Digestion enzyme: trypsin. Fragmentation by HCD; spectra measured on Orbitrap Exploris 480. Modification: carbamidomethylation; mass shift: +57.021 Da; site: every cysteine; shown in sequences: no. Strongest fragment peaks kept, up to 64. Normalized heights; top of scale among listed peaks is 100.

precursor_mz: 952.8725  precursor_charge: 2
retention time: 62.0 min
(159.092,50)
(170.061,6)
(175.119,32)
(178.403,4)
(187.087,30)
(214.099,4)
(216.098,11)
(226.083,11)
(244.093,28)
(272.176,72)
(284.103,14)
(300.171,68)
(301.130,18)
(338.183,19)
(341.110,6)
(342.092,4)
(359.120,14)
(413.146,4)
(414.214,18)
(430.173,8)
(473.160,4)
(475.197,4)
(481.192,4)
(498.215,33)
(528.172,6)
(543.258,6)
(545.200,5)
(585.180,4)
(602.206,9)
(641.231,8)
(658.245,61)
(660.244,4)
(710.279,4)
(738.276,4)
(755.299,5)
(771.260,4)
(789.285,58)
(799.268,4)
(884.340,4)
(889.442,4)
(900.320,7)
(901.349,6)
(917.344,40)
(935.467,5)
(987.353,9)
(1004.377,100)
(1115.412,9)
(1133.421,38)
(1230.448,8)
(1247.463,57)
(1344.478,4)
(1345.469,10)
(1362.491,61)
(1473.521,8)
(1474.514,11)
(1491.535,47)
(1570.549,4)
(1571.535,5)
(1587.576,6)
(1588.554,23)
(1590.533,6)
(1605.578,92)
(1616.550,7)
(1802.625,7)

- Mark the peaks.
  175.12 (y1), 338.18 (y2), 498.22 (y3), 658.25 (y4), 789.29 (y5), 917.34 (y6), 1004.38 (y7), 1133.42 (y8), 1247.46 (y9), 1362.49 (y10), 1491.54 (y11), 1605.58 (y12), 300.17 (b2), 414.21 (b3), 543.26 (b4), 481.19 (y3-17), 900.32 (y6-17), 987.35 (y7-17), 1115.41 (y8-18), 1230.45 (y9-17), 1344.48 (y10-18), 1345.47 (y10-17), 1473.52 (y11-18), 1474.51 (y11-17), 1587.58 (y12-18), 1588.55 (y12-17), 755.30 (b6-17), 884.34 (b7-17), 272.18 (a2), 216.10 (int(SQ)), 226.08 (int(NE-18)), 244.09 (int(NE)), 301.13 (int(WN)), 341.11 (int(NED-18)), 359.12 (int(NED)), 430.17 (int(WNE)), 545.20 (int(WNED)), 159.09 (W immonium)

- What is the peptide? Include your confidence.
  LWNEDNESQMCCYR [99%]

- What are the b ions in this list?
  b2, b3 and b4.